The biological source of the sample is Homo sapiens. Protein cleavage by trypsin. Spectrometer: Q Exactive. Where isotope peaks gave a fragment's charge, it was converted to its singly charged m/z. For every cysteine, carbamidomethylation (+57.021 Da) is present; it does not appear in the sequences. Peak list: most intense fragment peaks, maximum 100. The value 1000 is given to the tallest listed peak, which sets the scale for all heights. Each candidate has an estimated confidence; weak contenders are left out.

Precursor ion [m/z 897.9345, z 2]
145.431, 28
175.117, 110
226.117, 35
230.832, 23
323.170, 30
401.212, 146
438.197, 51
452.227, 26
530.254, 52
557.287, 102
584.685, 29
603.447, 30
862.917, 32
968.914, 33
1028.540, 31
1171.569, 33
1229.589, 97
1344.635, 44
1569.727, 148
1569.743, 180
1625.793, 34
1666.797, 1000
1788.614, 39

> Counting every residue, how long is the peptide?
17 residues.

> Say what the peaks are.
{"175.12": "y1", "401.21": "y3", "530.25": "y4", "1028.54": "y9", "1344.64": "y12", "1569.74": "y14", "1666.80": "y15", "226.12": "b3", "323.17": "b4", "438.20": "internal PPQD"}

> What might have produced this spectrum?
1. AGPPQDNSGEALKEPER (99%)

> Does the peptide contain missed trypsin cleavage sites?
Uncut after K13; total 1.

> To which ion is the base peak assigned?
m/z 1666.797 is assigned as y15, that is, the last 15 residues (PPQDNSGEALKEPER), charge 1+.